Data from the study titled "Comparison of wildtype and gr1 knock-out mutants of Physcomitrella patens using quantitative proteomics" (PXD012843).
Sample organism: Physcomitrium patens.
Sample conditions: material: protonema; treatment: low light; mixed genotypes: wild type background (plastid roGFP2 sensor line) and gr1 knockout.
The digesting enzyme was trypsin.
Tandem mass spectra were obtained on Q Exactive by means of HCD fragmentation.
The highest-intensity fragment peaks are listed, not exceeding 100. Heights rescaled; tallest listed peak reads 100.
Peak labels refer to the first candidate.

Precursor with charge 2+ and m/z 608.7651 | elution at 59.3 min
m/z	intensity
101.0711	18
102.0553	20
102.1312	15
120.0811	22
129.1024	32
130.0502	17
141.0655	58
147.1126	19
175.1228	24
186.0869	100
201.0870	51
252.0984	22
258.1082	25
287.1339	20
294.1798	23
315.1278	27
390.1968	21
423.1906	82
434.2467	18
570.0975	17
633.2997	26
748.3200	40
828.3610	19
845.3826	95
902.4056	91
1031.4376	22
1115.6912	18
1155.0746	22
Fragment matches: y1 147.11, y3 390.20, y5 633.30, y6 748.32, y7 845.38, y7^2 423.19, y8 902.41, y9 1031.44, b3 186.09, b4 315.13, y1-H2O 129.10, y7-NH3 828.36, a4 287.13, AE internal 201.09, GAE internal 258.11, imm. E 102.06
Peptide call: GGAEGPN[+0.9840]GWNEK
Conf.: 0.98
Runners-up: none in contention
Modifications: deamidation on N7
Chemical formula: C51H73N15O20
Theoretical neutral mass: 1215.5156 Da
Intensity explained: 72%
Bonds covered: 7 of 11
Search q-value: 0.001
Stretches of unproven order: G1-A3, G8-W9, N10-E11